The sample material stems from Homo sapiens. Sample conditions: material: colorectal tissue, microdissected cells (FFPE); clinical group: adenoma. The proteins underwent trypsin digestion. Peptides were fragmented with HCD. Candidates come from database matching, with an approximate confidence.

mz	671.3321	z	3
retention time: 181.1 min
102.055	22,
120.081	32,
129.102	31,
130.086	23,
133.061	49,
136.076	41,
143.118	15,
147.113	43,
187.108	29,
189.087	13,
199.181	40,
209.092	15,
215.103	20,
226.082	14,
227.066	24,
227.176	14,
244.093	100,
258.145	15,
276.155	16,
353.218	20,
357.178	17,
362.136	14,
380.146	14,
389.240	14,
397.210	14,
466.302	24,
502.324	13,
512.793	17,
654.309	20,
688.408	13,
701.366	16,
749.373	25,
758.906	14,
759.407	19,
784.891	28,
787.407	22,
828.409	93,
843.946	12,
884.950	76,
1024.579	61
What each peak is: 102.055 is E immonium, 129.102 is y1-H2O, 130.086 is y1-NH3, 136.076 is Y immonium, 147.113 is y1, 199.181 is internal LI-CO, 226.082 is b2-H2O, 227.066 is b2-NH3, 227.176 is internal LI, 244.093 is b2, 357.178 is b3, 362.136 is internal ESY-H2O, 380.146 is internal ESY, 397.210 is y3, 654.309 is y6, 749.373 is y13++, 784.891 is y14++, 828.409 is y15++, 884.950 is y16++
Peptide call: DQLSASMRDLIQGAESYK (0.90)
Matched intensity: 59% | Backbone bonds with an ion: 7 of 17 | Source protein: GRIP and coiled-coil domain-containing protein 2 (GCC2, Q8IWJ2) | Location: 1003-1020 | Neutral mass: 2010.974 Da | Order not shown by the fragments: D1-Q2, S6-Q12, G13-E15, S16-Y17